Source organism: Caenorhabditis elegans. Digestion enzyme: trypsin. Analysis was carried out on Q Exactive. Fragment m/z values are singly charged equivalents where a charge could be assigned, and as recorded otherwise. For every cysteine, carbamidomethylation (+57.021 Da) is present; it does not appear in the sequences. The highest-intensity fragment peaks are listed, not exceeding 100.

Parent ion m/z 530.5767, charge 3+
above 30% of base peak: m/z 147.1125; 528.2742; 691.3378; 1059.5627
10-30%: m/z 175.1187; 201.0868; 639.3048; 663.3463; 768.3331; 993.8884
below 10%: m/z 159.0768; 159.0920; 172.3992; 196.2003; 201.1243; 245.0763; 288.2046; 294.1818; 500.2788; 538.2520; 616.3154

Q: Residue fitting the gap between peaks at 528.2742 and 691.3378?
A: Observed difference: 163.0636. Matching residue: tyrosine (Y). Residue mass: 163.0633.

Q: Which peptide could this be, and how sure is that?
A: RELEYMETDEFK (confidence 0.99)

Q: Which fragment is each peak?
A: 147.11 [y1]; 294.18 [y2]; 538.25 [y4]; 639.30 [y5]; 768.33 [y6]; 528.27 [b4]; 691.34 [b5]; 500.28 [a4]; 663.35 [a5]; 245.08 [internal DE]

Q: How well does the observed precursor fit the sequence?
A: Compared with the calculated m/z (530.5766), the error amounts to +0.2 ppm.

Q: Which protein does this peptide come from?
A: Uncharacterized helicase C28H8.3 (C28H8.3, Q09475), residues 1170 to 1181.

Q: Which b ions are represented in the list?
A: b4 and b5.

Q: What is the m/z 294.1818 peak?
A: mz=294.1818; ion=y2; description=the last 2 residues (FK), charge 1+